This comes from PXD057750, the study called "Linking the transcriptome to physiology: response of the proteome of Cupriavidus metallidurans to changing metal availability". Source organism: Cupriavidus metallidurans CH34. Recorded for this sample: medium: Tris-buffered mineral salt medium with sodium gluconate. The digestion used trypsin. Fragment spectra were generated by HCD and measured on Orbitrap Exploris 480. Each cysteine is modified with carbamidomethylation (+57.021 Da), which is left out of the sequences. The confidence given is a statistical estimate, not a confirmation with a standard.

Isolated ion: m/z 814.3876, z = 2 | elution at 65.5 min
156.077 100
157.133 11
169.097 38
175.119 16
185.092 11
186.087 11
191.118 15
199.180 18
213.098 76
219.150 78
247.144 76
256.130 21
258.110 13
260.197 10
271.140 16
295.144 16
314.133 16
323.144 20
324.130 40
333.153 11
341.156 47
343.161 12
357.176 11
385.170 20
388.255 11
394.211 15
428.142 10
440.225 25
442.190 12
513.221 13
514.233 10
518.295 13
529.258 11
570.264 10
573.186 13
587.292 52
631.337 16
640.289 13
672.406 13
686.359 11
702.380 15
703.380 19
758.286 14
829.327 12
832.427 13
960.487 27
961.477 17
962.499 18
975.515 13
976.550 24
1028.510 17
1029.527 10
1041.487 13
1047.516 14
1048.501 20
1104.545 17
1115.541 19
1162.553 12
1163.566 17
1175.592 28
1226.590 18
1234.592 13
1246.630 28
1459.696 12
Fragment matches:
156.077 y1
219.150 internal VF-28
247.144 internal VF
213.098 y2
587.292 y5
341.156 y3
324.130 y3-17
169.097 b2
440.225 y4
256.130 b3
385.170 b4
323.144 y3-18
1115.541 y11
1226.590 y12-17
1028.510 y10
314.133 internal PSE
513.221 b5
258.110 internal EQ
1041.487 b11
829.327 b9
1459.696 y14
442.190 internal PSEQ
343.161 internal GGDL
357.176 a4
185.092 internal PS
186.087 internal QG
686.359 y6
570.264 y5-17
Ranked matches: {"APSEQSGGDLVFVQGH": "99%"}
Molecular formula: C70H106N20O25
Precursor error: -1.9 ppm
Intensity explained: 59%
Backbone bonds with an ion: 12 of 15
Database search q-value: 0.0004
From protein: Pyruvate dehydrogenase E1 component (aceE, Q1LP44)
Protein positions: 134-149
Species: Cupriavidus metallidurans
Specificity: one end was not made by the enzyme
Order not shown by the fragments: A1-P2, G7-D9